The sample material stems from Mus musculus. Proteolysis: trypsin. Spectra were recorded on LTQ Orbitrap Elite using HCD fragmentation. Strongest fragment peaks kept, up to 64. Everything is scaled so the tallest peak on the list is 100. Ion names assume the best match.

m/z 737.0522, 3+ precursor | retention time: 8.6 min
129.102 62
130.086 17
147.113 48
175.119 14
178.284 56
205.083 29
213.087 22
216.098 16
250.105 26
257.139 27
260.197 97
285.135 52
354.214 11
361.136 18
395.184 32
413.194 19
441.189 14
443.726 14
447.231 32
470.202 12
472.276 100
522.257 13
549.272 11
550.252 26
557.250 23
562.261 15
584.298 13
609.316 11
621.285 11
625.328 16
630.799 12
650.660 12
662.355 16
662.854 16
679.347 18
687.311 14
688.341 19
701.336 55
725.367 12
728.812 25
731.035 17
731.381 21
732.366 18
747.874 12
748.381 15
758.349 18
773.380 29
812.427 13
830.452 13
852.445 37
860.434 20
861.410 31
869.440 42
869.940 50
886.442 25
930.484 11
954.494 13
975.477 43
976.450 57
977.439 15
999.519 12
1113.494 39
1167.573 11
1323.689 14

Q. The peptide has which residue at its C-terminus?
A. K, lysine.

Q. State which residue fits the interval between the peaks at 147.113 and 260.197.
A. Gap 113.084: leucine or isoleucine (L/I), residue mass 113.084.

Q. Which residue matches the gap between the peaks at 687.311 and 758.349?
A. With a residue mass of 71.037, alanine (A) matches the gap of 71.038.

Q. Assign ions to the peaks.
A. y1 147.113 | y2 260.197 | y4 472.276 | y8 999.519 | y11(2+) 662.355 | y14(2+) 830.452 | b2 285.135 | b3 413.194 | b4 550.252 | b5 687.311 | b6 758.349 | b7 886.442 | b7(2+) 443.726 | b9(2+) 549.272 | b11(2+) 679.347 | b12(2+) 747.874 | b14(2+) 869.440 | b16(2+) 975.477 | y1-18 129.102 | y1-17 130.086 | y16-17(2+) 954.494 | b3-18 395.184 | b14-18(2+) 860.434 | a2 257.139 | a4 522.257 | prec-17(3+) 731.381 | DP internal 213.087 | PNIFH internal 609.316 | y11(2+) M+1 662.854 | b12(2+) M+1 748.381 | b14(2+) M+1 869.940

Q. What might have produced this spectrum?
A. HFQHHAKPNIFHKDPDIK
Est. probability: 0.99

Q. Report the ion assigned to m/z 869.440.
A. The peak at m/z 869.440 comes from b14(2+), that is, the first 14 residues (HFQHHAKPNIFHKD), charge 2+.

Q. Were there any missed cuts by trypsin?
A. 1 altogether: after K13.

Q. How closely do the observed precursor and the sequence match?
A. The calculated m/z is 737.0520, so the error is +0.3 ppm.

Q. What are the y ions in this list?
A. y1, y2, y4, y8, y11 and y14.